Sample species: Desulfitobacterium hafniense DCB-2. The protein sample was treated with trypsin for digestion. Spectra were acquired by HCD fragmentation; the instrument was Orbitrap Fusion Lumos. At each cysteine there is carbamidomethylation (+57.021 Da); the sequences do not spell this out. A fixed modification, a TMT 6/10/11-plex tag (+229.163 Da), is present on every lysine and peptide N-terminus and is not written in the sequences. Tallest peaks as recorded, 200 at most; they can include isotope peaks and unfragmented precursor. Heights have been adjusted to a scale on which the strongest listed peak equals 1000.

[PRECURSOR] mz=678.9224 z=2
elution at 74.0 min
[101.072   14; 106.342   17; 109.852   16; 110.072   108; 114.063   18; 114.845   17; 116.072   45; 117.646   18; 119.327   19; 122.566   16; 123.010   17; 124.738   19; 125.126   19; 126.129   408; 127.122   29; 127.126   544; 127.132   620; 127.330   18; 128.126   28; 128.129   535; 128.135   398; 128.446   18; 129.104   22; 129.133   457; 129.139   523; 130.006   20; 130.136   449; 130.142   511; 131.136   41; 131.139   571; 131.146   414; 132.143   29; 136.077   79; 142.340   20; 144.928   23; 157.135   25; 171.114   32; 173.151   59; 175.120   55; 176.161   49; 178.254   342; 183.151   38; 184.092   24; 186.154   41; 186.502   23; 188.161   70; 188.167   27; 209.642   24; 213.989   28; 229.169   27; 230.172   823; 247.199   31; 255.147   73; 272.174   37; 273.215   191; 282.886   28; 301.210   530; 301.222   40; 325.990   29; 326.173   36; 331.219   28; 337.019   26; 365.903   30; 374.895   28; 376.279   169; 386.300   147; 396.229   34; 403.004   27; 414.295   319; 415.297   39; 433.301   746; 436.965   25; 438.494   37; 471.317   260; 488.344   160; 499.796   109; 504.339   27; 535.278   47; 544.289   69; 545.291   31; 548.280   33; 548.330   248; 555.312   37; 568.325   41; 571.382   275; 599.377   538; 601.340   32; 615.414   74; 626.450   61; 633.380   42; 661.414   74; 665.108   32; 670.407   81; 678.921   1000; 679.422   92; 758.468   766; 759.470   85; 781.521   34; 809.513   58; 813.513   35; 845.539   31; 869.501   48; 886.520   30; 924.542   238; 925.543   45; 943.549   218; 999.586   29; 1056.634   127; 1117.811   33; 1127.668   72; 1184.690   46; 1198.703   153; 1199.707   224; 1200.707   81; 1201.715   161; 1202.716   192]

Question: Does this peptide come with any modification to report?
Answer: No reportable modification.

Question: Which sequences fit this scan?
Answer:
1. ALGQPIDGK - confident, 99%

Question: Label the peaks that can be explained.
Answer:
- 678.921: parent^2+
- 230.172: tag ion
- 758.468: y_5
- 433.301: y_2
- 127.132: reporter
- 131.139: reporter
- 127.126: reporter
- 599.377: b_4
- 128.129: reporter
- 301.210: b_1
- 129.139: reporter
- 130.142: reporter
- 129.133: reporter
- 130.136: reporter
- 131.146: reporter
- 126.129: reporter
- 128.135: reporter
- 414.295: b_2
- 571.382: a_4
- 471.317: b_3
- 548.330: y_3
- 924.542: b_7
- 943.549: y_7
- 273.215: a_1
- 376.279: y_1
- 386.300: a_2
- 1056.634: y_8
- 679.422: parent^2+ M+1
- 759.470: y_5 M+1
- 670.407: parent-17^2+
- 661.414: y_4
- 809.513: b_6
- 869.501: y_6-17
- 925.543: b_7 M+1
- 131.136: reporter
- 415.297: b_2 M+1
- 326.173: int PID
- 781.521: a_6
- 396.229: int LGQP
- 171.114: int LG
- 886.520: y_6
- 132.143: reporter M+1
- 127.122: reporter
- 128.126: reporter
- 101.072: Imm-Q

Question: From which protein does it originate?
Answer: ATP synthase subunit alpha (atpA, B8FZ36), residues 110 to 118.